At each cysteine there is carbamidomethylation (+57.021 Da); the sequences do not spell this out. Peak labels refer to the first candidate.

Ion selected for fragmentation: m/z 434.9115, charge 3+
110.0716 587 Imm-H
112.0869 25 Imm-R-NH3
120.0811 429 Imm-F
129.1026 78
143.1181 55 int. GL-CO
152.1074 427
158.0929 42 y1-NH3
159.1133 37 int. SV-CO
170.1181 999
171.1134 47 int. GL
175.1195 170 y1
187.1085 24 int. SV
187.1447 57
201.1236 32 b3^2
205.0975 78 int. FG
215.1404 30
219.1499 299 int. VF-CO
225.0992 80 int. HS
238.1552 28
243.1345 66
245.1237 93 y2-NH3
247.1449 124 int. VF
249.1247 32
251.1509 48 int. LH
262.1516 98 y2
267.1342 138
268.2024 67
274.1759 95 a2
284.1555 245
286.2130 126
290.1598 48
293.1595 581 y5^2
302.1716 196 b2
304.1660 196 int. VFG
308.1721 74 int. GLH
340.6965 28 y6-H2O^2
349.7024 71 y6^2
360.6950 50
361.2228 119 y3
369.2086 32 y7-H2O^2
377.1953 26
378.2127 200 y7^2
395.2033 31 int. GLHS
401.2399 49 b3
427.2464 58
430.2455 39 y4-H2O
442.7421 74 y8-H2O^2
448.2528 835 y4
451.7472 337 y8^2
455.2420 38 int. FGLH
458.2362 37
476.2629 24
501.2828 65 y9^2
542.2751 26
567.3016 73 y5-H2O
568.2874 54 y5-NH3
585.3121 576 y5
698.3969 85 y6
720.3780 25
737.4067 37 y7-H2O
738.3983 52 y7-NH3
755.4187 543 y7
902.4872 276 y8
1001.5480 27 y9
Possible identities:
- SK[+86.0368]VFGLHSVSR (0.90)
Formula: C58H95N17O17
Share of listed intensity explained: 73%
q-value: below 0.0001
Organism: Mus musculus
Precursor neutral mass: 1301.713 Da
Residues whose order the peaks leave open: S1-K2

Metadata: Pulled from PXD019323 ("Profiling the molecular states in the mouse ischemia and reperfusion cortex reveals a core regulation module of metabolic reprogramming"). The sample material stems from Mus musculus. Proteins were subjected to digestion with trypsin. MS2 spectra: HCD, acquired on Q Exactive Plus.